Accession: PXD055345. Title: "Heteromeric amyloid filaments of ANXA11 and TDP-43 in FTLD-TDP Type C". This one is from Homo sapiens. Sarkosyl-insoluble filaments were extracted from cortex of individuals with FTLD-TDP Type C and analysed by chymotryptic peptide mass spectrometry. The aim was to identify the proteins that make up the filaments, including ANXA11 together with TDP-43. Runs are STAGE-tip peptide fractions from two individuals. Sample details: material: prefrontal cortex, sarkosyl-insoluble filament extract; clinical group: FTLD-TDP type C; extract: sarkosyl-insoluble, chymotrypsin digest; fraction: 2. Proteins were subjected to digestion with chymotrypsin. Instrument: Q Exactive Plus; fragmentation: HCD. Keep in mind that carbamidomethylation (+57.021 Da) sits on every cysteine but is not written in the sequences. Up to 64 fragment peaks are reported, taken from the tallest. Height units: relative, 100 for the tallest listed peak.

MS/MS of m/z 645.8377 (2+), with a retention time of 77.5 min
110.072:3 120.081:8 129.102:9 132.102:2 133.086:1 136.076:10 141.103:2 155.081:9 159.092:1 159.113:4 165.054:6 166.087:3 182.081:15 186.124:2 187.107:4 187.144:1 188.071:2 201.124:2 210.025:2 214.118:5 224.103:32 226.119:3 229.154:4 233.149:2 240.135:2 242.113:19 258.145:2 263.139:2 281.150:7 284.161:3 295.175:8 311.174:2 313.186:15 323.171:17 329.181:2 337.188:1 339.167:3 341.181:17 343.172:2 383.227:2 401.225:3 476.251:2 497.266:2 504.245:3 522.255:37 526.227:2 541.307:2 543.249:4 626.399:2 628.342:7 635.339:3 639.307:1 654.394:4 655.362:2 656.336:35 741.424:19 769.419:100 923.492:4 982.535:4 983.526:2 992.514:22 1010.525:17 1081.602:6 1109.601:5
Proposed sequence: DAREAIIPGSVY
Certainty: high, 99%
Mods: none
Chemical formula: C57H91N15O19
Theoretical neutral mass: 1289.6616 Da
Share of listed intensity explained: 75%
Backbone bonds with an ion: 7 of 11
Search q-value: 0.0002
From protein: Regulator of nonsense transcripts 1 (UPF1, Q92900)
Measured neutral mass: 1289.661 Da
Order not shown by the fragments: D1-R3, E4-A5, P8-G9
Assigned peaks:
110.072 3 ?
120.081 8 ?
129.102 9 ?
132.102 2 ?
133.086 1 ?
136.076 10 imm Y
141.103 2 ?
155.081 9 internal-PG
159.092 1 ?
159.113 4 internal-SV-28
165.054 6 ?
166.087 3 ?
182.081 15 y1
186.124 2 ?
187.107 4 internal-SV
187.144 1 ?
188.071 2 ?
201.124 2 ?
210.025 2 ?
214.118 5 ?
224.103 32 internal-PGS-18
226.119 3 ?
229.154 4 ?
233.149 2 ?
240.135 2 ?
242.113 19 internal-PGS
258.145 2 ?
263.139 2 y2-18
281.150 7 y2
284.161 3 ?
295.175 8 ?
311.174 2 ?
313.186 15 ?
323.171 17 ?
329.181 2 ?
337.188 1 ?
339.167 3 ?
341.181 17 internal-PGSV
343.172 2 b3
383.227 2 ?
401.225 3 ?
476.251 2 ?
497.266 2 ?
504.245 3 y5-18
522.255 37 y5
526.227 2 b5-17
541.307 2 ?
543.249 4 b5
626.399 2 ?
628.342 7 a6
635.339 3 y6
639.307 1 b6-17
654.394 4 ?
655.362 2 ?
656.336 35 b6
741.424 19 a7
769.419 100 b7
923.492 4 b9
982.535 4 a10
983.526 2 ?
992.514 22 b10-18
1010.525 17 b10
1081.602 6 a11
1109.601 5 b11